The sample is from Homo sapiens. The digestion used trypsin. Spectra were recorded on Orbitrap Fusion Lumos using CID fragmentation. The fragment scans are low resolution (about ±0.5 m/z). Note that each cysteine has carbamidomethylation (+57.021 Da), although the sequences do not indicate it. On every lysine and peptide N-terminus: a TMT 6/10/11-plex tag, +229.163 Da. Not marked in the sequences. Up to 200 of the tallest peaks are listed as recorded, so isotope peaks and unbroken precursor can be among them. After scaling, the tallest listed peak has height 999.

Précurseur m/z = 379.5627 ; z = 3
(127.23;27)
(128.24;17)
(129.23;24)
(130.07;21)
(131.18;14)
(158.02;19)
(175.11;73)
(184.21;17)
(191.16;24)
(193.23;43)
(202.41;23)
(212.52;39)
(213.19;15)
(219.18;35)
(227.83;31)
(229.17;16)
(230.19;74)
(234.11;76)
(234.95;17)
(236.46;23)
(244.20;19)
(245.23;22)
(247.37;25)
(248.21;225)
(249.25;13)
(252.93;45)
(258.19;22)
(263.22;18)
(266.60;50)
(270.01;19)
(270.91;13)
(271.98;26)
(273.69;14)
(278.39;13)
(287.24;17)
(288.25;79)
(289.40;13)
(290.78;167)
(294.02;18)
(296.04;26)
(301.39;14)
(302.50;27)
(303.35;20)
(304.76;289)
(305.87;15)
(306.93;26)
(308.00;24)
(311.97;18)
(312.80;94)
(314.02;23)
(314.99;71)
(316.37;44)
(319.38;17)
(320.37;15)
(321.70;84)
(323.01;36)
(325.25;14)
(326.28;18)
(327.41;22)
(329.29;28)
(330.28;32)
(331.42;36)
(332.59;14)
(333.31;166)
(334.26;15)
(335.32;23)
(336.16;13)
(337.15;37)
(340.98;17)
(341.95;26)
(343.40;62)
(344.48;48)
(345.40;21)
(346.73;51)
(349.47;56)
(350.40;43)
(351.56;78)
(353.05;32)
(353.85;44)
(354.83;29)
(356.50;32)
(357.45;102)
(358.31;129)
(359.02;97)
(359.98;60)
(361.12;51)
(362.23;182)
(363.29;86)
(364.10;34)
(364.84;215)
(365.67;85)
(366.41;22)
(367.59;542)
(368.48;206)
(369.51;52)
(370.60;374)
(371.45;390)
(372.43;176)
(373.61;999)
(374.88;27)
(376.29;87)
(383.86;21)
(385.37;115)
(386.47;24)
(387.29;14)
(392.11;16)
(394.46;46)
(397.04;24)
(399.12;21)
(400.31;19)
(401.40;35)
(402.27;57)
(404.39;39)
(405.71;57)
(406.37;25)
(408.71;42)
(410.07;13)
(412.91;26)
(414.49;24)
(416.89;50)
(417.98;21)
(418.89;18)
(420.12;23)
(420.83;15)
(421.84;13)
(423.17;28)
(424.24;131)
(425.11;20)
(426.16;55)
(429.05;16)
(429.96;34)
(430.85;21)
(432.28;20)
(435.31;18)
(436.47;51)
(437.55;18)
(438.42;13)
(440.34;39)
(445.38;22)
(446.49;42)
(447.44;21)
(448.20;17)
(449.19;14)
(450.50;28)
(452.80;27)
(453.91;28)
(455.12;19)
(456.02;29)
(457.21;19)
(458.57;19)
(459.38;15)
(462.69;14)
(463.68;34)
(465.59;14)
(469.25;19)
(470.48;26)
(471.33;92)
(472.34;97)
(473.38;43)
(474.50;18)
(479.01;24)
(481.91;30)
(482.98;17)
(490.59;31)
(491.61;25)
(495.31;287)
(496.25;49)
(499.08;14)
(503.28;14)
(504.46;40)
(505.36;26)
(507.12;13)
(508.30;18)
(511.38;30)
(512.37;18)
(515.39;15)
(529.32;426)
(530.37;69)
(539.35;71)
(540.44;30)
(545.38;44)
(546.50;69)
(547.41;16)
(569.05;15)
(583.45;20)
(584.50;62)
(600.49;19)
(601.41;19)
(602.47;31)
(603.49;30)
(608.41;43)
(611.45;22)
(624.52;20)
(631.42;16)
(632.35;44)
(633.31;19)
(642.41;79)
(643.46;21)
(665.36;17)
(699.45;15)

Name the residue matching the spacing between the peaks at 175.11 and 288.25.
Subtraction gives 113.14, which matches the residue mass of leucine or isoleucine (L/I) (113.08).

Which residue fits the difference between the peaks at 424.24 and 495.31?
The residue matching the gap of 71.07 is alanine (A), residue mass 71.04.

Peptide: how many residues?
It contains 9 residues.

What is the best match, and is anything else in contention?
HGALGSPLR [98%]

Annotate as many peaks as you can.
y1 +R (175.11), y2 +L (288.25), y3 +P (385.37), y4 +S (472.34), y5 +G (529.32), y6 +L (642.41), y6++ (321.70), y7++ +A (357.45), b2 +HG (424.24), b3 +A (495.31), b3++ (248.21), b4 +L (608.41), b4++ (304.76), b5++ +G (333.31), y6-H2O++ (312.80), precursor-H2O+++ (373.61), y3 13C (386.47), b2 13C (425.11), b3 13C (496.25), y5 13C (530.37), y6 13C (643.46)

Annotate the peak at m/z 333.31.
m/z 333.31 is labelled b5++, which refers to the first 5 residues (HGALG), charge 2+.